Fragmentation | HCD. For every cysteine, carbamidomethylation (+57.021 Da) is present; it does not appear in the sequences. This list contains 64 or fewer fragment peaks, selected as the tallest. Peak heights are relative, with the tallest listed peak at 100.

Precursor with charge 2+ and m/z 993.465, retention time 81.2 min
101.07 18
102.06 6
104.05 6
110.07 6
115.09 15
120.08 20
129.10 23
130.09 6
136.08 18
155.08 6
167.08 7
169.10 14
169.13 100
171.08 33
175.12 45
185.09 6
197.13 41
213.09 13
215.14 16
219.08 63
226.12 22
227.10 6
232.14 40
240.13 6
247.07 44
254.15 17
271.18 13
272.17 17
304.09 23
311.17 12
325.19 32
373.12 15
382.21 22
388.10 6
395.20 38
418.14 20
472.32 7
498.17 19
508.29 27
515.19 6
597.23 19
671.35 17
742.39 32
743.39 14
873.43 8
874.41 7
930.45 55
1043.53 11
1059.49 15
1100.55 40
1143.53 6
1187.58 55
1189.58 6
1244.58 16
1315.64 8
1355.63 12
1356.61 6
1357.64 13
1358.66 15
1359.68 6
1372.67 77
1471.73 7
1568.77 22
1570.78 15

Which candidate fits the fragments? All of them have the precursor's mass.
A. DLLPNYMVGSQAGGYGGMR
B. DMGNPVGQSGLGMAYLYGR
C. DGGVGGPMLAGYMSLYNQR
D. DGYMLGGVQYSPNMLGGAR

DMGNPVGQSGLGMAYLYGR, candidate B. The counts of b and y ions that match are 1 for A, 19 for B, 2 for C and 1 for D.

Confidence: very high
Peak annotations: int. PV-CO 169.13 | y13 1372.67 | a2 219.08 | y8 930.45 | y11 1187.58 | y1 175.12 | b2 247.07 | int. PV 197.13 | y2 232.14 | y10 1100.55 | y3 395.20 | y6 742.39 | y4 508.29 | b3 304.09 | int. PVGQ 382.21 | y15 1568.77 | b4 418.14 | b6-NH3 597.23 | b5-NH3 498.17 | Q immonium 101.07 | Y immonium 136.08 | y5 671.35 | int. PVG 254.15 | y13-NH3 1355.63 | int. NPV 311.17 | y9 1043.53 | y12 1315.64 | y7 873.43 | y14 1471.73 | M immonium 104.05 | b5 515.19